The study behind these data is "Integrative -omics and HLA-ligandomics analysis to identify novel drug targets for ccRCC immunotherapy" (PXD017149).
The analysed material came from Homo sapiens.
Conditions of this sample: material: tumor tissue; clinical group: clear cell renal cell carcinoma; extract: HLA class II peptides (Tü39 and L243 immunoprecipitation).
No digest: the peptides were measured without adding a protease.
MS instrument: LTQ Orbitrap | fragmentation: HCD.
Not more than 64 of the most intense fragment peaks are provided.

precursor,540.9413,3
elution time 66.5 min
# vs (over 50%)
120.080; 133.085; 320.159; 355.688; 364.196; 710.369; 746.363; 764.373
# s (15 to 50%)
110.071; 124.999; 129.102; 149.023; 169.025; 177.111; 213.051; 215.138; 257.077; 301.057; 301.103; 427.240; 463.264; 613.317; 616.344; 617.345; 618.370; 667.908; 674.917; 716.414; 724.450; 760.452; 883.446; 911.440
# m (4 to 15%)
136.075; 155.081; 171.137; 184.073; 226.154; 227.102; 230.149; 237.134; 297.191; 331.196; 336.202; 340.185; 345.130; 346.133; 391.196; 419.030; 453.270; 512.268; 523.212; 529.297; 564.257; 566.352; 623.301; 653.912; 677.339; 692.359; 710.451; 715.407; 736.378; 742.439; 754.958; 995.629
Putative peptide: ERMFLSFPTTKTY
Confidence: confident, 99%
Molecular formula: C75H113N17O21S
Monoisotopic mass: 1619.8018 Da
Precursor mass error: +0.2 ppm
Share of listed intensity explained: 34%
Bond coverage: 6 of 12
Measured neutral mass: 1619.802 Da
Labelled peaks: y(4) (512.268), y(5) (613.317), y(6) (710.369), y(6)++ (355.688), b(4) (564.257), b(5) (677.339), b(6) (764.373), b(7) (911.440), y(6)-H2O (692.359), b(6)-H2O (746.363), a(6) (736.378), a(7) (883.446), int. TTK (331.196), int. PTTKT (529.297), F immonium (120.080), Y immonium (136.075)